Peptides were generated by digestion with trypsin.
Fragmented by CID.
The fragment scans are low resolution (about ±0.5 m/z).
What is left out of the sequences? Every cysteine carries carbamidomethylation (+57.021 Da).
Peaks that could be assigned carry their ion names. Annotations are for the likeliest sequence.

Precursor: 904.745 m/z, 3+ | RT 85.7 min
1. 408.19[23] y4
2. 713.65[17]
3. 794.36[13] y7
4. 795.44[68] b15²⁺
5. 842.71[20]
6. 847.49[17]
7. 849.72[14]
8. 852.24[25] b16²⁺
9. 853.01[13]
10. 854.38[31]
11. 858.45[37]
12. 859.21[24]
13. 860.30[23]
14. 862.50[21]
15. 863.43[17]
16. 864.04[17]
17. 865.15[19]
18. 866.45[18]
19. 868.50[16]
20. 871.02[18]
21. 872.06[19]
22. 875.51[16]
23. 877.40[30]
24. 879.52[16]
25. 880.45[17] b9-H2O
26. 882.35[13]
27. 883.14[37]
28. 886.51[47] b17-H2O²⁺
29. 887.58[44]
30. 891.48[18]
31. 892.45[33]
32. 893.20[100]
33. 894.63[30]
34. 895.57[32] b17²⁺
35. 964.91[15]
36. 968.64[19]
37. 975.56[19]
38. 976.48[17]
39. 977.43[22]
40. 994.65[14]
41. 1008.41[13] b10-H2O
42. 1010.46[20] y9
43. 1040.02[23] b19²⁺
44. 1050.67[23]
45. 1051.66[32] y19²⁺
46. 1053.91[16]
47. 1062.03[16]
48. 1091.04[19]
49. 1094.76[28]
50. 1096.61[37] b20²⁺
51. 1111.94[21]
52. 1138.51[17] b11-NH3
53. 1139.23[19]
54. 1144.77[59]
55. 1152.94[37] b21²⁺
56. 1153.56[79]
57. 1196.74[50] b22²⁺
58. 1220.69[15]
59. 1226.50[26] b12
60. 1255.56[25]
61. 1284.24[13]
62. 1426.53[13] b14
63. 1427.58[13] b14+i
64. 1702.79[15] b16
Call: VPGLEDDN[Deamidated]GQEAAEYLSECLLSSSK
Assignment confidence: 80%
Also possible: VPGLEDDNGQ[Deamidated]EAAEYLSECLLSSSK (confidence 5%)
Precursor neutral mass: 2711.213 Da